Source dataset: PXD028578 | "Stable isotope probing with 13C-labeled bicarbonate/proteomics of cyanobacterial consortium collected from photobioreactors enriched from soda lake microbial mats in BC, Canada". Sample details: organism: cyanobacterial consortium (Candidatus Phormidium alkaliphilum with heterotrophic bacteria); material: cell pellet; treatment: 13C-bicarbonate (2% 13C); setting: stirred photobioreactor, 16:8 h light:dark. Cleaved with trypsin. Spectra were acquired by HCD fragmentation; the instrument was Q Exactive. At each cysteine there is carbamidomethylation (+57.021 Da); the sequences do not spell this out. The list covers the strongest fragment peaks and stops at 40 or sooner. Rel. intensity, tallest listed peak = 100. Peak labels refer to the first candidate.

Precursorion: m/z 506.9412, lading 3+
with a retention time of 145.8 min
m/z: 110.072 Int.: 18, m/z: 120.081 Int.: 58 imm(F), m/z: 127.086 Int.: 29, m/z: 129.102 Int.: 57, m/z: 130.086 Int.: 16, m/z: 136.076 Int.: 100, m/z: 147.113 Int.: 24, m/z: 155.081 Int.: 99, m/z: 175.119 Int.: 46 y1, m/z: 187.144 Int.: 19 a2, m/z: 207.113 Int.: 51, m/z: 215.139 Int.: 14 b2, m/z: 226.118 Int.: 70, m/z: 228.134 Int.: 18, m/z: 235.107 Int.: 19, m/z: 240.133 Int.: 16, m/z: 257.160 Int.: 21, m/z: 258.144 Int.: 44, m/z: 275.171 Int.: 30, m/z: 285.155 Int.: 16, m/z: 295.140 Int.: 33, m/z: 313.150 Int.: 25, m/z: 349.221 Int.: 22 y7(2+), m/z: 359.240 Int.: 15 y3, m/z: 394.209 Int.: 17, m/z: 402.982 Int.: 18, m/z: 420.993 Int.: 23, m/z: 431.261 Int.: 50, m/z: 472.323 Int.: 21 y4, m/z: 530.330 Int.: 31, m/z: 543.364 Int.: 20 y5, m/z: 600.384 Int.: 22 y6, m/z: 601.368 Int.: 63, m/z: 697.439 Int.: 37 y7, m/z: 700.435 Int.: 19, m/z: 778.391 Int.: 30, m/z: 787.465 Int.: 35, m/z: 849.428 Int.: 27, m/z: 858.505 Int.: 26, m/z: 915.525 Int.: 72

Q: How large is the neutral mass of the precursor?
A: 1517.802 Da, obtained as 3 × (m/z − 1.00728).

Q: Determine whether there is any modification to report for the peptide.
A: No, nothing to report.

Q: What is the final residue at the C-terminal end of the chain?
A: R = arginine.

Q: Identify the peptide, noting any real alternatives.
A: LTFVCSNPGAIALR (prob. 99%)

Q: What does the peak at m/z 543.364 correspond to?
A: The ion y5 gives the peak at m/z 543.364; it corresponds to the last 5 residues (AIALR), charge 1+.

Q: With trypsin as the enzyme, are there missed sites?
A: None.

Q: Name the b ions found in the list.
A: b2.

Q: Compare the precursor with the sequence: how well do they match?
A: The theoretical value, m/z 506.9414, yields a relative error of -0.4 ppm.